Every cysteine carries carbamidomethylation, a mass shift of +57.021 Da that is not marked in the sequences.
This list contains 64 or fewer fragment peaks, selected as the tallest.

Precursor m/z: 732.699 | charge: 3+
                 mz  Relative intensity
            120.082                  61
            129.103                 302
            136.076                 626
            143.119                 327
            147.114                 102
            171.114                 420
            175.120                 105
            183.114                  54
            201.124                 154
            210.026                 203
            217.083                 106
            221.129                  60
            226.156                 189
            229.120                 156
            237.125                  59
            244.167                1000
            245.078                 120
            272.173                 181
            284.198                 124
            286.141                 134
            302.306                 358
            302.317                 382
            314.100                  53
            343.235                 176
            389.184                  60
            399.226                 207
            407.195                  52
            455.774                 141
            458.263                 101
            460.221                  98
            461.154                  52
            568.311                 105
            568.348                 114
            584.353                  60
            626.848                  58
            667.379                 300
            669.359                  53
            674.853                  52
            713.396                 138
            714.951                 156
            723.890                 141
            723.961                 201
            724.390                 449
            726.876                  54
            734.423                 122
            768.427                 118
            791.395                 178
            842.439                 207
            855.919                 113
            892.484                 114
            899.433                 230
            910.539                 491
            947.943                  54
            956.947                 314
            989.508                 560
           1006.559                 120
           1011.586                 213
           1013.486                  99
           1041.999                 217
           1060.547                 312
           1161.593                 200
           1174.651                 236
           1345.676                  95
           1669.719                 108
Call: LGLDSEEDYYTPQKVDVPK (prob. 0.99)
Chemical formula: C98H150N22O35
Bond coverage: 15 of 18
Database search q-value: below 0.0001
Protein: Serine/threonine-protein kinase Nek9 (NEK9, F1MM88)
Species: Bos taurus
Residues the ladder does not order: P12-V15
Peaks accounted for: {"147.114": "y1", "244.167": "y2", "343.235": "y3", "458.263": "y4", "910.539": "y8", "455.774": "y8 2+", "1011.586": "y9", "1174.651": "y10", "669.359": "y11 2+", "726.876": "y12 2+", "791.395": "y13 2+", "855.919": "y14 2+", "899.433": "y15 2+", "956.947": "y16 2+", "1013.486": "y17 2+", "1041.999": "y18 2+", "171.114": "b2", "284.198": "b3", "399.226": "b4", "129.103": "y1-H2O", "226.156": "y2-H2O", "947.943": "y16-H2O 2+", "143.119": "a2", "201.124": "internal-LD-CO", "217.083": "internal-SE", "229.120": "internal-LD", "245.078": "internal-ED", "286.141": "internal-GLD", "461.154": "internal-DSEE", "568.311": "internal-PQKVD", "667.379": "internal-PQKVDV", "136.076": "imm Y"}

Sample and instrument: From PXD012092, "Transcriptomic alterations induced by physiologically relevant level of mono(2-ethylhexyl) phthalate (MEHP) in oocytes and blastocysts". Source organism: Bos taurus. Sample conditions: material: in vitro matured oocytes (pool of 200). Enzymatic digestion was performed using trypsin. Mass spectrometer used: Q Exactive.